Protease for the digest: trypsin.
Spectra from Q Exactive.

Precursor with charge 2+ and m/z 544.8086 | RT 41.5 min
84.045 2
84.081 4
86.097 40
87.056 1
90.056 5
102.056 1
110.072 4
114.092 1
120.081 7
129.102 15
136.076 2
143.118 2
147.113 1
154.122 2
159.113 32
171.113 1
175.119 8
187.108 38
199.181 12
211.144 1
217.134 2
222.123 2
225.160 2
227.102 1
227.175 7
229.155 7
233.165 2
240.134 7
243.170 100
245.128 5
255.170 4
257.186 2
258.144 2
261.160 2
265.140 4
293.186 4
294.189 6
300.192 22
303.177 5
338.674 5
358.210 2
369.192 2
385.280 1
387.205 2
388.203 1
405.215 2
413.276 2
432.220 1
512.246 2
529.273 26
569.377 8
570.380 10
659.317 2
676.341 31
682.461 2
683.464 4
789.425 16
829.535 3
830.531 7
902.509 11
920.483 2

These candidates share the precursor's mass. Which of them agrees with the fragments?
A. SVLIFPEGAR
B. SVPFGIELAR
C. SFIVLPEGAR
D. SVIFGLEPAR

A
How many b and y ions does each candidate match? 12 for A, 3 for B, 5 for C and 5 for D.

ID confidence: firm
Marked peaks: 84.045 -> imm. E-H2O; 86.097 -> imm. L/I; 102.056 -> imm. E; 120.081 -> imm. F; 159.113 -> a2; 175.119 -> y1; 187.108 -> b2; 199.181 -> internal-LI-CO; 217.134 -> internal-FP-CO; 227.102 -> internal-PE; 227.175 -> internal-LI; 233.165 -> internal-IF-CO; 245.128 -> internal-FP; 261.160 -> internal-IF; 265.140 -> y5++; 300.192 -> b3; 303.177 -> y3; 338.674 -> y6++; 358.210 -> internal-IFP; 385.280 -> a4; 413.276 -> b4; 432.220 -> y4; 512.246 -> y5-NH3; 529.273 -> y5; 659.317 -> y6-NH3; 676.341 -> y6; 789.425 -> y7; 902.509 -> y8
Probable co-eluting peptide: EKFLPLLAR (2+, m/z 543.84): 258.144 -> b2; 405.215 -> b3; 569.377 -> y5; 682.461 -> y6; 829.535 -> y7